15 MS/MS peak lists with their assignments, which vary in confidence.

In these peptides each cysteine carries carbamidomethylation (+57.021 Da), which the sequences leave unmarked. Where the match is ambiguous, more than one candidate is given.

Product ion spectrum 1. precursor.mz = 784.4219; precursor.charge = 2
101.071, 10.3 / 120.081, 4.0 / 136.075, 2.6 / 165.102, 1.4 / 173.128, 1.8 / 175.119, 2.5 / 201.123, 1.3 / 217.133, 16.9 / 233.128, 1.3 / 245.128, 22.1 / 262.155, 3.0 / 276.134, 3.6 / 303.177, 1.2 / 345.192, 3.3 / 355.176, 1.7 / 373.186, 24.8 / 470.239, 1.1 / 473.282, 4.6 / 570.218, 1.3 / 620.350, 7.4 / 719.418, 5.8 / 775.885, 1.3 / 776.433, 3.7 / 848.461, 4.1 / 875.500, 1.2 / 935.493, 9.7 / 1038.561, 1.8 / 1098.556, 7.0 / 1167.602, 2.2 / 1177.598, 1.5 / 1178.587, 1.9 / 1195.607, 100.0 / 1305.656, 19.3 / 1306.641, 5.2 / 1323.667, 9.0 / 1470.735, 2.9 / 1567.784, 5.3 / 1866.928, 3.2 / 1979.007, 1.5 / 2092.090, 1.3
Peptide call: TVTVEYVPLDLYR
Confidence: 0.90
Monoisotopic mass: 1566.8294 Da | Share of listed intensity explained: 6% | Residues the ladder does not order: T1-V2, T3-V4, P8-Y12
Fragment ions:
mz,ion
175.119,y1 +R
776.433,y6
875.500,y7 +V
1038.561,y8 +Y
1167.602,y9 +E
201.123,b2 +TV
173.128,a2
136.075,Y immonium

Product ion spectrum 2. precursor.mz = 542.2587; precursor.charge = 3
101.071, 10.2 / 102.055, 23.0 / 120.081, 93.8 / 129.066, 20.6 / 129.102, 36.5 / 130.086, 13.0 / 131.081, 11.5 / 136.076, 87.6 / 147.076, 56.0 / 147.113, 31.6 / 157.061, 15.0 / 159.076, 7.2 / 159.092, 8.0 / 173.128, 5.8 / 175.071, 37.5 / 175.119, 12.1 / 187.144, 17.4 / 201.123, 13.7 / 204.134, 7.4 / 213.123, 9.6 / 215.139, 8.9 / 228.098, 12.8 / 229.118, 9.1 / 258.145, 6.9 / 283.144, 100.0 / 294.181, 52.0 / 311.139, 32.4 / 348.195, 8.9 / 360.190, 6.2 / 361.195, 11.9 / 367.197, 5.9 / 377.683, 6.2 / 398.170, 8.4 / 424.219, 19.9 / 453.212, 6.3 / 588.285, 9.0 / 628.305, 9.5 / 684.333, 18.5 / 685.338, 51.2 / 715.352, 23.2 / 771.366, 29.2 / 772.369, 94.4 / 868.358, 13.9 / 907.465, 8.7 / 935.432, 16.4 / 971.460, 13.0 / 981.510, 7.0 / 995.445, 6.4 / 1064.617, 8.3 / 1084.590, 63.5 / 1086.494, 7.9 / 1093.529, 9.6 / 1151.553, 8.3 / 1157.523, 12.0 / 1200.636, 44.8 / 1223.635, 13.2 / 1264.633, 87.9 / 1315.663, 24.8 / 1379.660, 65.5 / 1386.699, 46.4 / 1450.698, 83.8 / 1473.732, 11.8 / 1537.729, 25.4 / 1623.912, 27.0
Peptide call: SSADIRPLNM[Oxidation]DDFK
Confidence: 0.99
Monoisotopic mass: 1623.7563 Da | Share of listed intensity explained: 46% | Residues the ladder does not order: P7-D12
Fragment ions:
mz,ion
147.113,y1 +K
294.181,y2 +F
995.445,y8
1151.553,y9 +R
1264.633,y10 +I
1379.660,y11 +D
1450.698,y12 +A
1537.729,y13 +S
175.071,b2 +SS
129.102,y1-H2O
130.086,y1-NH3
1200.636,y10-CH4SO
1315.663,y11-CH4SO
1386.699,y12-CH4SO
1473.732,y13-CH4SO
157.061,b2-H2O
228.098,b3-H2O
147.076,a2
120.081,F immonium

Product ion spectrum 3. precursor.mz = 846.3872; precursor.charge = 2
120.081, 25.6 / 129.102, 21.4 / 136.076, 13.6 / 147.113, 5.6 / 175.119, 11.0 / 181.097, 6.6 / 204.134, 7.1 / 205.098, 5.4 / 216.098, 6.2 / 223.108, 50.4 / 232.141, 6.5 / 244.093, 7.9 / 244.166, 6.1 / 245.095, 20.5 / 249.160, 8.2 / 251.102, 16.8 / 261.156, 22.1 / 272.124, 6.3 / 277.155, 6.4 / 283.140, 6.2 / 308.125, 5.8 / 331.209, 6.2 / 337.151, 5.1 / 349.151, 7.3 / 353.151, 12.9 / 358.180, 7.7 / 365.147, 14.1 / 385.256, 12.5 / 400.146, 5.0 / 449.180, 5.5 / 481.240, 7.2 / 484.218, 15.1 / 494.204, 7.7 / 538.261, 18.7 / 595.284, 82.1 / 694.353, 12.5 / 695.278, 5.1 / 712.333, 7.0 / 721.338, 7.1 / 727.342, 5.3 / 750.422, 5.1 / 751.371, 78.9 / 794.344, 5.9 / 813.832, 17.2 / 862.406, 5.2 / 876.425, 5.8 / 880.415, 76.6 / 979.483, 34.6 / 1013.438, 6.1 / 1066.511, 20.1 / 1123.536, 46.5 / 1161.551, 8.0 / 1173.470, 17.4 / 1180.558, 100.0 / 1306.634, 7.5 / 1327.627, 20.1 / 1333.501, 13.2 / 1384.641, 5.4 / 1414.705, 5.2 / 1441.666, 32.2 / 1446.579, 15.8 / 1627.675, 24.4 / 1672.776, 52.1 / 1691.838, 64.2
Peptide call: SYGGFGGSVEGVGGGYGGK
Confidence: 0.99
Monoisotopic mass: 1690.7587 Da | Share of listed intensity explained: 66% | Protein: Heterogeneous nuclear ribonucleoprotein 1 (LOC107825670, A0A1S4D3X4) | Residues the ladder does not order: S1-Y2, G15-Y16
Fragment ions:
mz,ion
147.113,y1 +K
204.134,y2 +G
261.156,y3 +G
481.240,y5 +GY
538.261,y6 +G
595.284,y7 +G
694.353,y8 +V
751.371,y9 +G
880.415,y10 +E
979.483,y11 +V
1066.511,y12 +S
1123.536,y13 +G
1180.558,y14 +G
1327.627,y15 +F
1384.641,y16 +G
1441.666,y17 +G
721.338,y17++
251.102,b2 +SY
308.125,b3 +G
365.147,b4 +G
129.102,y1-H2O
862.406,y10-H2O
712.333,y17-H2O++
494.204,b5-H2O
695.278,b8-H2O
794.344,b9-H2O
223.108,a2
337.151,a4
205.098,internal-GF
349.151,internal-FGGS
120.081,F immonium
136.076,Y immonium

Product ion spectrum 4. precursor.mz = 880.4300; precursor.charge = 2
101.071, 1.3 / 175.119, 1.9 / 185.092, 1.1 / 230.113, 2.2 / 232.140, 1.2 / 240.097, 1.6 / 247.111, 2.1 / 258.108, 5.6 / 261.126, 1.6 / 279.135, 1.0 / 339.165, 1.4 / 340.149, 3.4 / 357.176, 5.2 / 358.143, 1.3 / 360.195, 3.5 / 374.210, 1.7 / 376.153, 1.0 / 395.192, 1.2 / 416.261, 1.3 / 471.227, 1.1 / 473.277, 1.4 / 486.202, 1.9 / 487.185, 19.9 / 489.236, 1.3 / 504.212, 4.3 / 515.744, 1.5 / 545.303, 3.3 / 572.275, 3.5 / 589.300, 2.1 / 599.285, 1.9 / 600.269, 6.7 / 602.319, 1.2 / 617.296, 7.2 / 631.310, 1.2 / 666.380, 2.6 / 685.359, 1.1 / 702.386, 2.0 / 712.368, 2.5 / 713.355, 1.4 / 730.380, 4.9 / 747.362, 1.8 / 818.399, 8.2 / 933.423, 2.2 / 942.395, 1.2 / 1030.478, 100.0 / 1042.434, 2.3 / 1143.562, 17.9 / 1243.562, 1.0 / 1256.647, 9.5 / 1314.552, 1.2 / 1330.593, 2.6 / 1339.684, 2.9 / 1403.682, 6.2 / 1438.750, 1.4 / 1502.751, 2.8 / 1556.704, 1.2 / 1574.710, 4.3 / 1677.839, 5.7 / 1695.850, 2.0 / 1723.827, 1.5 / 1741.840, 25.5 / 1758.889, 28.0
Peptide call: QEVM[Oxidation]LLPDASDEALGR
Confidence: 0.99
Monoisotopic mass: 1758.8458 Da | Share of listed intensity explained: 74% | Protein: Nuclear pore complex protein TPRa (NbTPRa, W6JLY5) | Residues the ladder does not order: Q1-E2, S10-D11, A13-L14
Fragment ions:
mz,ion
175.119,y1 +R
232.140,y2 +G
416.261,y4 +AL
545.303,y5 +E
747.362,y7 +SD
818.399,y8 +A
933.423,y9 +D
1030.478,y10 +P
515.744,y10++
1143.562,y11 +L
1256.647,y12 +L
1403.682,y13 +M[Oxidation]
1502.751,y14 +V
258.108,b2 +QE
357.176,b3 +V
504.212,b4 +M[Oxidation]
617.296,b5 +L
730.380,b6 +L
1339.684,y13-CH4SO
1438.750,y14-CH4SO
240.097,b2-H2O
339.165,b3-H2O
340.149,b3-NH3
486.202,b4-H2O
487.185,b4-NH3
599.285,b5-H2O
600.269,b5-NH3
666.380,b6-CH4SO
712.368,b6-H2O
713.355,b6-NH3
101.071,a1
230.113,a2
589.300,a5
702.386,a6
247.111,internal-VM[Oxidation]
261.126,internal-M[Oxidation]L
358.143,internal-EVM[Oxidation]-H2O
360.195,internal-VM[Oxidation]L
374.210,internal-M[Oxidation]LL
376.153,internal-EVM[Oxidation]
473.277,internal-VM[Oxidation]LL
489.236,internal-EVM[Oxidation]L

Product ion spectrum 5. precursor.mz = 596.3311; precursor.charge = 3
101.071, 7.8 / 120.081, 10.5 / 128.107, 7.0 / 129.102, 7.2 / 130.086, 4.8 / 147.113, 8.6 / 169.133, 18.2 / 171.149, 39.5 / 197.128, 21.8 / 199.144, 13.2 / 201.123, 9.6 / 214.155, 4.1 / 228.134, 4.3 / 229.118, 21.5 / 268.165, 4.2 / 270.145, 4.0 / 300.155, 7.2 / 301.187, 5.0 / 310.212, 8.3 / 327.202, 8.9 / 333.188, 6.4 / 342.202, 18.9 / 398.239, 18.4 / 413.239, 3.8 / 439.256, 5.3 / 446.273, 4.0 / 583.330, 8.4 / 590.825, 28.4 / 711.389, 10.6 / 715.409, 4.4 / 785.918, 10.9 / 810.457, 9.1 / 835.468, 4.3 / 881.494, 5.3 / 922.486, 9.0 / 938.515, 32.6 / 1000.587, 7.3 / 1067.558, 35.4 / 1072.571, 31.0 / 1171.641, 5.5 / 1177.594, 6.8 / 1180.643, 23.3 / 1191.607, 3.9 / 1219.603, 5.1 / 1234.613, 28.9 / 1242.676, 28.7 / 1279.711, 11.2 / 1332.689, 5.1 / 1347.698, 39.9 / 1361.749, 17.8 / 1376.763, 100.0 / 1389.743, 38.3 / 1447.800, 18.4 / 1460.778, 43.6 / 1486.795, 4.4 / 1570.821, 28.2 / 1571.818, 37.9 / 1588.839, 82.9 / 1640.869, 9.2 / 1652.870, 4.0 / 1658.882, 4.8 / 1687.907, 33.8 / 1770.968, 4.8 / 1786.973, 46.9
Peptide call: none found

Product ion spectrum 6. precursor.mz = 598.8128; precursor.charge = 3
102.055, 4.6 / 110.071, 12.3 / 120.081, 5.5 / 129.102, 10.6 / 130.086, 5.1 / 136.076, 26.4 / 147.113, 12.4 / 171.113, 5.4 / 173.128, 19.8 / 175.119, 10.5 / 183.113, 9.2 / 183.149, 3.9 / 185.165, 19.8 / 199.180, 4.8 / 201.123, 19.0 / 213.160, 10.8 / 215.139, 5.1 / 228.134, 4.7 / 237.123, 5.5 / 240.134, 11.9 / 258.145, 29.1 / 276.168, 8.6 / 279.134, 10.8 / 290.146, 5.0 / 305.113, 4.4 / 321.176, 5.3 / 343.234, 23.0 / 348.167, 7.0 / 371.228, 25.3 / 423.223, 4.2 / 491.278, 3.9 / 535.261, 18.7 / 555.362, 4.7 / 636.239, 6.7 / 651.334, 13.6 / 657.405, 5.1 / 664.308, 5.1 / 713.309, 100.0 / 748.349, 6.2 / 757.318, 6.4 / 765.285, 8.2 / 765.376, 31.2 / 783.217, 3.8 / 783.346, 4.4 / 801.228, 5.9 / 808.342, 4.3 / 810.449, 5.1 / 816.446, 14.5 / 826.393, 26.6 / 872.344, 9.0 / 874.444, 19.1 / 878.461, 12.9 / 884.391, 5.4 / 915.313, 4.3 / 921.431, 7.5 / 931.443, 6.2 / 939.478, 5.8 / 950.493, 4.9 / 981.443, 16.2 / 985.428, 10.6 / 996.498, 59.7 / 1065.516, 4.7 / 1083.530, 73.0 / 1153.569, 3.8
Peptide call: unassigned

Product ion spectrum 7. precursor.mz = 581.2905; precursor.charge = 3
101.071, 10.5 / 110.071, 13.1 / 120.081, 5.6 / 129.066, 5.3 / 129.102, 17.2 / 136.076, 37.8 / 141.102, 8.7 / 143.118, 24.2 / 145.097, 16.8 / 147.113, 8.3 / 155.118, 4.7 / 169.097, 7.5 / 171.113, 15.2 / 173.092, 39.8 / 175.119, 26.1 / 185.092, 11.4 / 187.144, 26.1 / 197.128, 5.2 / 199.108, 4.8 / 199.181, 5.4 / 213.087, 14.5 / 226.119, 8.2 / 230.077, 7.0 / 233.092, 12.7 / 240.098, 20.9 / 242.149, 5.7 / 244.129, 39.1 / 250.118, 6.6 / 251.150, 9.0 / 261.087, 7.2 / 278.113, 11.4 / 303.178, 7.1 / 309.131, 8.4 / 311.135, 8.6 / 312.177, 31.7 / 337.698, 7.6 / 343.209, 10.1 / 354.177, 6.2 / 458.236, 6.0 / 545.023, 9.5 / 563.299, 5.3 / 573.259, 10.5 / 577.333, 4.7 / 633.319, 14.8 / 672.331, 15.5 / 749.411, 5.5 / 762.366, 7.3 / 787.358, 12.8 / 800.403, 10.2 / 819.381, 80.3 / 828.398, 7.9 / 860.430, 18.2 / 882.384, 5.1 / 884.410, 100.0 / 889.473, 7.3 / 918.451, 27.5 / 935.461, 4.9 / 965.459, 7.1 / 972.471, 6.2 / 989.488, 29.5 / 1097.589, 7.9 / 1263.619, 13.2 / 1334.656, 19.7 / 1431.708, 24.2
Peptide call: no confident match

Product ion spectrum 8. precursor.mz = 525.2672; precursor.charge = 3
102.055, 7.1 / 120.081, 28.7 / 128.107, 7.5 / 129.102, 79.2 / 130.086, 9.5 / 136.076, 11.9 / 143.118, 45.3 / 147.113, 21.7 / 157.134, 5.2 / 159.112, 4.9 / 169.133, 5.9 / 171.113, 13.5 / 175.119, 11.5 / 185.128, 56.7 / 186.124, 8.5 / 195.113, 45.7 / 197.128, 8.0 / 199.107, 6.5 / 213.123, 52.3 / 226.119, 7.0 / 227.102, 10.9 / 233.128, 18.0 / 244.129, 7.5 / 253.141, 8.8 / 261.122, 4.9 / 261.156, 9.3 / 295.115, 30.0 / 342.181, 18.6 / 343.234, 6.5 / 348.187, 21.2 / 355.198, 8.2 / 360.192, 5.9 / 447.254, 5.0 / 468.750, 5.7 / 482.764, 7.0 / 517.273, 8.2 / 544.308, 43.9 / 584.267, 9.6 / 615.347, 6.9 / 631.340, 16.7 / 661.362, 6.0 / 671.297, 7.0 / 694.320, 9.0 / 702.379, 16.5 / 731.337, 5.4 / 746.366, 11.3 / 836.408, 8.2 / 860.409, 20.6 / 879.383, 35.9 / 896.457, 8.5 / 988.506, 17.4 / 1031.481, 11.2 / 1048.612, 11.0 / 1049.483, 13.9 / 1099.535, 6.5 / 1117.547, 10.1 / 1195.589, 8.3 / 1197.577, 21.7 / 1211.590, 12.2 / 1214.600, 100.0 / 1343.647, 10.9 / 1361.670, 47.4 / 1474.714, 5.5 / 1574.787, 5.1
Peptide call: KAYGAVWDMPNPPK
Confidence: 0.25
Could also be: M[Oxidation]FYANLRSSKPDK isolated at M+1 (confidence 0.10)
Fragment ions for the leading candidate:
mz,ion
147.113,y1 +K
171.113,y3++ +PP
342.181,y6++ +MPN
1211.590,y11
129.102,y1-H2O
130.086,y1-NH3
136.076,Y immonium

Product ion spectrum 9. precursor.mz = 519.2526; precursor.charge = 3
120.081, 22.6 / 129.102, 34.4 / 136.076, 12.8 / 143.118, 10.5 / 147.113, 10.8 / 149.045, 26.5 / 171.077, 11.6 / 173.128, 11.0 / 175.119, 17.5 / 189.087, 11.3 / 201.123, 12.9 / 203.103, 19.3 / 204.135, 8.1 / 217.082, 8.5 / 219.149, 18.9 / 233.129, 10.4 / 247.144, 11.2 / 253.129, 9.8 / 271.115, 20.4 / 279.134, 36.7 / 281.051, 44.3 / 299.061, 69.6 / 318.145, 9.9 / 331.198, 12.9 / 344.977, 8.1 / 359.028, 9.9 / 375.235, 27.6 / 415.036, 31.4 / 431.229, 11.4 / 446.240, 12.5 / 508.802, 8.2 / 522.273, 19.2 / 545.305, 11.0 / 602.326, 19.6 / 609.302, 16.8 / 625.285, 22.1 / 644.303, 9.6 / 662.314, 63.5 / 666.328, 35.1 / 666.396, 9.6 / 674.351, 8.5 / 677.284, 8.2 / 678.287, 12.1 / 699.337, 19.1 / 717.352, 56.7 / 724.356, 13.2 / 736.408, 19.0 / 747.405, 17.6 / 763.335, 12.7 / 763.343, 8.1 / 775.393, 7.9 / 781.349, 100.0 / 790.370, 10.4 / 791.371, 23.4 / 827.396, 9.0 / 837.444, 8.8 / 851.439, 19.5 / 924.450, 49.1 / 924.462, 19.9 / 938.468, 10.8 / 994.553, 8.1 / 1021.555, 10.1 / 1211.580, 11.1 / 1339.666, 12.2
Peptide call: not identified

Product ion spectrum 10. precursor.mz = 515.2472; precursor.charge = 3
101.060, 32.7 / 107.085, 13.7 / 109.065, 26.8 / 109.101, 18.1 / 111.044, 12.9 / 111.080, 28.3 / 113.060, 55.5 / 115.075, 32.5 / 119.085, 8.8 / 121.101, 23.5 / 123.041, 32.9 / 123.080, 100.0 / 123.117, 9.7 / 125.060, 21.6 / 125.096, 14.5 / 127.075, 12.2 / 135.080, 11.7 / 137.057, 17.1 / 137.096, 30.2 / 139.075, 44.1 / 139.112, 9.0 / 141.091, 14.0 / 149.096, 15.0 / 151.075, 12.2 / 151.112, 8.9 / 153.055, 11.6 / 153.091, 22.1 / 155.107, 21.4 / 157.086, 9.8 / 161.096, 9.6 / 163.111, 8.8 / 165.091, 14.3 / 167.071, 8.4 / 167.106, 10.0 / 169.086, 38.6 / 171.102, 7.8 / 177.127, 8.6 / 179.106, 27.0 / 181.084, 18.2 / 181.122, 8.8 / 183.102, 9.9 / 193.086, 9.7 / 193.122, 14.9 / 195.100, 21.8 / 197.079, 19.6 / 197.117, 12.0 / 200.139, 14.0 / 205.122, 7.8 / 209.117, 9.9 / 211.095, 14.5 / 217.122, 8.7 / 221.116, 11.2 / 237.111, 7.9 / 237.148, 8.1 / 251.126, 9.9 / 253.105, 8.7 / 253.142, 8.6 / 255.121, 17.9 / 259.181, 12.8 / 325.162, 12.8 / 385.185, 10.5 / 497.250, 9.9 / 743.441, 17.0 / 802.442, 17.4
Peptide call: no reliable match

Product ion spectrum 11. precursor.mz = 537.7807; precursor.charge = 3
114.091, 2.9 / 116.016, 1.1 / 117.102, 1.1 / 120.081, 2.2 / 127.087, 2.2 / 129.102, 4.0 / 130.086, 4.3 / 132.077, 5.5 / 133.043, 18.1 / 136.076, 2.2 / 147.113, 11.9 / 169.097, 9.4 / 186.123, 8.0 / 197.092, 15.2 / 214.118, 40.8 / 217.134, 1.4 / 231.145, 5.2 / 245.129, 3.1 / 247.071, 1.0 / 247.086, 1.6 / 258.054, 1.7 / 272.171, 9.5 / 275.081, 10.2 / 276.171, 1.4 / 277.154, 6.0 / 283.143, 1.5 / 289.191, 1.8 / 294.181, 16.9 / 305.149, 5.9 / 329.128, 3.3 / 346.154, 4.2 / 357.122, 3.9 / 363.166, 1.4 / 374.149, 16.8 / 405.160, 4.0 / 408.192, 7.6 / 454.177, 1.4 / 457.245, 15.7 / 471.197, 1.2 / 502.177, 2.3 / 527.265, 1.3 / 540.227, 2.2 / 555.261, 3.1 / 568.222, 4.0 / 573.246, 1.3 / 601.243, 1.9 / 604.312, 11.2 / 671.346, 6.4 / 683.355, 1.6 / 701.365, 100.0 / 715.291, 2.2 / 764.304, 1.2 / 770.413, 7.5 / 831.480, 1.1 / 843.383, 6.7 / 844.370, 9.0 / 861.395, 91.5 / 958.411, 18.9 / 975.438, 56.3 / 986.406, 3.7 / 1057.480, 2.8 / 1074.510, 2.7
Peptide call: no reliable match

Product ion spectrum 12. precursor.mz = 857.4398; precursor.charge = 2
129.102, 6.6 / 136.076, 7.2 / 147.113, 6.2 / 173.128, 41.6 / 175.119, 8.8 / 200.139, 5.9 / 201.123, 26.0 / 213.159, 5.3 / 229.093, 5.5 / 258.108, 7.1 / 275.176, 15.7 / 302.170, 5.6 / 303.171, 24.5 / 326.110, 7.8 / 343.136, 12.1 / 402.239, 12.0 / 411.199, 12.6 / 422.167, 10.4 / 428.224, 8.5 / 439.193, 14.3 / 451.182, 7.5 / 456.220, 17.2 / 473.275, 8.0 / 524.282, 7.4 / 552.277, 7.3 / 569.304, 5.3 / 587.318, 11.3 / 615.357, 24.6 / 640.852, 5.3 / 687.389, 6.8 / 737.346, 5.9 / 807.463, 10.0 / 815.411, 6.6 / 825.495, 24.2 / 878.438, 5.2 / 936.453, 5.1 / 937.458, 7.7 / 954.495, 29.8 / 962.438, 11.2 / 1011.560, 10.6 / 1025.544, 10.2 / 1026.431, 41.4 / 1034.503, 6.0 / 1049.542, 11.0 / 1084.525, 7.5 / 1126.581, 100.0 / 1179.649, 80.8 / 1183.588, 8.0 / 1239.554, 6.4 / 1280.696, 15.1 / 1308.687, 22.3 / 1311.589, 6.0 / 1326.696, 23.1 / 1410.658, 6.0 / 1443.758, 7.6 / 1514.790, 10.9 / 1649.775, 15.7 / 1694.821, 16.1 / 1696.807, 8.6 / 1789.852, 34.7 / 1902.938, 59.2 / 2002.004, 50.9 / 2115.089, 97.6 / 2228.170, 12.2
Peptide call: unassigned

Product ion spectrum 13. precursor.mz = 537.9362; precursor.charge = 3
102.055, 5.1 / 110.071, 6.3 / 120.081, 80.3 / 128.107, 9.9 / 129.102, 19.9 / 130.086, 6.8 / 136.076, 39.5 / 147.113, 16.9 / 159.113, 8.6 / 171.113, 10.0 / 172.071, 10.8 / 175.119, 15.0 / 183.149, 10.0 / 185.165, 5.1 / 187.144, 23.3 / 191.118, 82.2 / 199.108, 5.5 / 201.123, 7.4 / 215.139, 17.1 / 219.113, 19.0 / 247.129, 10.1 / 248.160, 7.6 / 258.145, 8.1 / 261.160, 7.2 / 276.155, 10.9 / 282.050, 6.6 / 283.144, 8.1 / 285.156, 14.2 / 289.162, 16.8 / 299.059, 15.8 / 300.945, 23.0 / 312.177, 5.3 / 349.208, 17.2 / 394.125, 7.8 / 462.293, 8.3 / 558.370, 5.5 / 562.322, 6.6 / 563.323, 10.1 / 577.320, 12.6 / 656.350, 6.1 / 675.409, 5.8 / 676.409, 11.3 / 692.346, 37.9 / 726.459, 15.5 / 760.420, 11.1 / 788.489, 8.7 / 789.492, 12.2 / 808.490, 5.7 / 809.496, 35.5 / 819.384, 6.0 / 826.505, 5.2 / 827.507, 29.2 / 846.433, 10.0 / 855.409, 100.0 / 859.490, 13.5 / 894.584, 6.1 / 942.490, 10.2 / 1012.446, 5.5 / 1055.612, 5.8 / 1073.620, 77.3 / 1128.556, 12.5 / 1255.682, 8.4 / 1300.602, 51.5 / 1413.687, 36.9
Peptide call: TPIGDADWVRPDNR
Confidence: 0.45
Could also be: TVEECGSLLIFSEK (confidence 0.15)
Fragment ions for the leading candidate:
mz,ion
175.119,y1 +R
289.162,y2 +N
942.490,y7
1128.556,y9 +AD
1300.602,y11 +GD
1413.687,y12 +I
199.108,b2 +TP
171.113,a2

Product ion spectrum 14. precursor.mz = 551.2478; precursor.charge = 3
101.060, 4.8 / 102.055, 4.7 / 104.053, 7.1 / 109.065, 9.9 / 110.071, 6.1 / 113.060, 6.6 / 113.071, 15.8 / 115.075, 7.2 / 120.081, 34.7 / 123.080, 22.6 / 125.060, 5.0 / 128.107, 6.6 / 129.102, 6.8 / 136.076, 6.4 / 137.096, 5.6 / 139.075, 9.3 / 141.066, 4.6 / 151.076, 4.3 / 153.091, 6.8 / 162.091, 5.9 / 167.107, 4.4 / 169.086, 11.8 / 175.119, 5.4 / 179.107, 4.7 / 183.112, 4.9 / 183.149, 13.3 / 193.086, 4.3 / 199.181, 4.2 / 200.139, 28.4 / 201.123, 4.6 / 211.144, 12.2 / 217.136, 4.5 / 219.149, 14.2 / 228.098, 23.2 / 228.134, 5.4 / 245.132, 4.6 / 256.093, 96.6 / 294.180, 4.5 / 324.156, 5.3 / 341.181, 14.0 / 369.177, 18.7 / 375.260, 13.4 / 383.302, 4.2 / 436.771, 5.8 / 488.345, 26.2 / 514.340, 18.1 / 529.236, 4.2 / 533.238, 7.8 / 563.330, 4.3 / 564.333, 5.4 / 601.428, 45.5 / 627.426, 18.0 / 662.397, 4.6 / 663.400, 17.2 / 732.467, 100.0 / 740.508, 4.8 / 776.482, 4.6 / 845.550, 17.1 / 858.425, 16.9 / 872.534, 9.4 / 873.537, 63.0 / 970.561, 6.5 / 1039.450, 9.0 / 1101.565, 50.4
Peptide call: no peptide assigned

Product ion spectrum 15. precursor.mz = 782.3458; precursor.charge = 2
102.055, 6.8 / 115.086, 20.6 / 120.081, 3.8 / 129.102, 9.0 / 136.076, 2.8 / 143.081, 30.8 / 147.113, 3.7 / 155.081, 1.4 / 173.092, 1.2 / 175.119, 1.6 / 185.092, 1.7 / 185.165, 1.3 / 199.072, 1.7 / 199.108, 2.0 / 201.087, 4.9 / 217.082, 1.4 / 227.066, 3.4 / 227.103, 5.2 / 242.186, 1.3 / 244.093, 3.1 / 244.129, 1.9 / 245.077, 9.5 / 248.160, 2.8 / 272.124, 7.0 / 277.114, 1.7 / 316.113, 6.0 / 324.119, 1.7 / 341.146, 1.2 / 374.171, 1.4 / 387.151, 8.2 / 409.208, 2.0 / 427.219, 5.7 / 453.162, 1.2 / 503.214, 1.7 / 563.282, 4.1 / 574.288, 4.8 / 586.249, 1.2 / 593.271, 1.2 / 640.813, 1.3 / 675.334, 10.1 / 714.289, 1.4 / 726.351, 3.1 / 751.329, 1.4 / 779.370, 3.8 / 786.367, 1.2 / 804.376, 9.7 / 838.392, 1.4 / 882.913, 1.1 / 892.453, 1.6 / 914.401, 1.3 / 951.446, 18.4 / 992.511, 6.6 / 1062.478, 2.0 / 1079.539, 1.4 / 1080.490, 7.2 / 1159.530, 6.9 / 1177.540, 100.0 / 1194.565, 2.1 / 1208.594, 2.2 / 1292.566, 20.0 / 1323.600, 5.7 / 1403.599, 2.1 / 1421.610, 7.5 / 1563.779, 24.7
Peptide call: no peptide assigned

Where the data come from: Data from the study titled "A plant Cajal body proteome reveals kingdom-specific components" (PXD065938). Organism: Nicotiana benthamiana. Digestion protease: trypsin. Fragment m/z values are singly charged equivalents where a charge could be assigned, and as recorded otherwise.